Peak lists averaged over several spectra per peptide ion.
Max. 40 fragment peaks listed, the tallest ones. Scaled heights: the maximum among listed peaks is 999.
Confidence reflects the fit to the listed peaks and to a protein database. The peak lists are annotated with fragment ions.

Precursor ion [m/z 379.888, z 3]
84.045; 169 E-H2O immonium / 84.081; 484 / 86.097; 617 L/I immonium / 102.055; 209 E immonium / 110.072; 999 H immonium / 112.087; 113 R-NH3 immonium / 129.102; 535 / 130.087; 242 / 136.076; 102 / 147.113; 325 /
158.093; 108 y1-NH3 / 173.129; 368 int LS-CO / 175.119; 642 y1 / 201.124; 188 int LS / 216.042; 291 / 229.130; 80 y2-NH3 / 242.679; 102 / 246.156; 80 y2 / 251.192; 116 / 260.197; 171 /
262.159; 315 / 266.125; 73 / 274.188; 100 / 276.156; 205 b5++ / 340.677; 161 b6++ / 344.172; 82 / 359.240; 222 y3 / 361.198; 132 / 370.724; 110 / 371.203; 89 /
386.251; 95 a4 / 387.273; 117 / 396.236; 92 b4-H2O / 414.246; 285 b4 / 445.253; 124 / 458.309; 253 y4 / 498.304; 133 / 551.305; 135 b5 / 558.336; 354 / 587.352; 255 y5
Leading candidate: RGLSHEVIAR
Confidence: confident, 99%
Chemical formula: C48H84N18O14
Calculated monoisotopic mass: 1136.6414 Da
Share of listed intensity explained: 57%
Protein's organism: Escherichia coli
Order not shown by the fragments: R1-S4

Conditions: Sample source (organism): Escherichia coli. Fragmentation = HCD.